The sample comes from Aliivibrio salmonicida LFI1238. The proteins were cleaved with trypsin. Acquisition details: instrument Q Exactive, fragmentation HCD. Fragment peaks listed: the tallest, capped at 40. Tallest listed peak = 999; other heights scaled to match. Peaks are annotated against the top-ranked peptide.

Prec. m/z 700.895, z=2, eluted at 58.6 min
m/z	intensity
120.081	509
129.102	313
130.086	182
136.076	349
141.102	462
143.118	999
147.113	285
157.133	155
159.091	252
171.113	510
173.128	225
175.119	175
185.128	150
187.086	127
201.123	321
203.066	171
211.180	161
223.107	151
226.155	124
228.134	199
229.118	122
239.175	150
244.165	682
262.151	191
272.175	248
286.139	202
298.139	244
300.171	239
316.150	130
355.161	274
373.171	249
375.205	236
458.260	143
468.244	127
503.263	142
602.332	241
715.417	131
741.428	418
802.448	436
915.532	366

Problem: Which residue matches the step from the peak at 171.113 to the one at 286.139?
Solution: The gap equals 115.026 and corresponds to aspartate (D), which has a residue mass of 115.027.

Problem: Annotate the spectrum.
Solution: 147.113: y1 +K, 244.165: y2 +P, 375.205: y3 +M, 503.263: y4 +Q, 602.332: y5 +V, 715.417: y6 +I, 802.448: y7 +S, 915.532: y8 +L, 171.113: b2 +GI, 286.139: b3 +D, 373.171: b4 +S, 129.102: y1-H2O, 130.086: y1-NH3, 226.155: y2-H2O, 355.161: b4-H2O, 468.244: b5-H2O, 143.118: a2, 173.128: SL-CO internal, 201.123: SL internal, 203.066: DS internal, 228.134: VQ internal, 229.118: ID internal, 298.139: IDS-H2O internal, 316.150: IDS internal

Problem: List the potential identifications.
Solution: GIDSLLSIVQMPK
Est. probability: 99%

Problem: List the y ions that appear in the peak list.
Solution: y1, y2, y3, y4, y5, y6, y7 and y8.

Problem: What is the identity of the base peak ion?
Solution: m/z 143.118: a2, the first 2 residues (GI), charge 1+, minus CO.

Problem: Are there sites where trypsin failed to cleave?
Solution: Count: 0.

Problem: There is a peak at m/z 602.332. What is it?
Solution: m/z: 602.332 | Ion: y5 | Description: the last 5 residues (VQMPK), charge 1+